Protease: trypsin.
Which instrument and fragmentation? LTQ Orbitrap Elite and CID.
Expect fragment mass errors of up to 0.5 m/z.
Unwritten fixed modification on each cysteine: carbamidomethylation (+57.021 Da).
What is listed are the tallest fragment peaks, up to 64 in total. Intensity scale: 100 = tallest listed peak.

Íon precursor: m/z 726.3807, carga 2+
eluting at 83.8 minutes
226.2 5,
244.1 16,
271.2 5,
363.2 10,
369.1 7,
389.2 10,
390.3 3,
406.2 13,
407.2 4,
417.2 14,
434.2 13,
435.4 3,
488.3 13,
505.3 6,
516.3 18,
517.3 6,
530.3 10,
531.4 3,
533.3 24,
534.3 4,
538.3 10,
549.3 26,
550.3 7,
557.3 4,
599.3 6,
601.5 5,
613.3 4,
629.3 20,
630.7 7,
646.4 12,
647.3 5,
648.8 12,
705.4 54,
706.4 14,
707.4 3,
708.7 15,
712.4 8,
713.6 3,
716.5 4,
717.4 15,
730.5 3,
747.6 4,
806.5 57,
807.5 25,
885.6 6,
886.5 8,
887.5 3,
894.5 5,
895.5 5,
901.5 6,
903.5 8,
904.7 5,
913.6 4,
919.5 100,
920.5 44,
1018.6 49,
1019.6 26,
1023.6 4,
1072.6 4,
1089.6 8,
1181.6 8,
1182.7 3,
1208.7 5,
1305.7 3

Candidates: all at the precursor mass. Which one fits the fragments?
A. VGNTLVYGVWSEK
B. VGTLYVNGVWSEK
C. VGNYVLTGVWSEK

C, sequence VGNYVLTGVWSEK. b and y ions that find a matching peak: 10 for A, 9 for B and 16 for C.

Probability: 99%
Ion assignments: b3 271.2, y3 363.2, a4 406.2, b4-17 417.2, b4 434.2, a5 505.3, b5-17 516.3, b5-17 isotope 517.3, b5 533.3, b5 isotope 534.3, y4 549.3, y4 isotope 550.3, b6-17 629.3, b6 646.4, b6 isotope 647.3, y6 705.4, y6 isotope 706.4, precursor-18(2+) 717.4, b7-17 730.5, b7 747.6, y7 806.5, y7 isotope 807.5, b9-18 885.6, b9-17 886.5, b9-17 isotope 887.5, y8-18 901.5, b9 903.5, y8 919.5, y8 isotope 920.5, y9 1018.6, y9 isotope 1019.6, b10-17 1072.6, b10 1089.6, y10 1181.6, y10 isotope 1182.7, b12 1305.7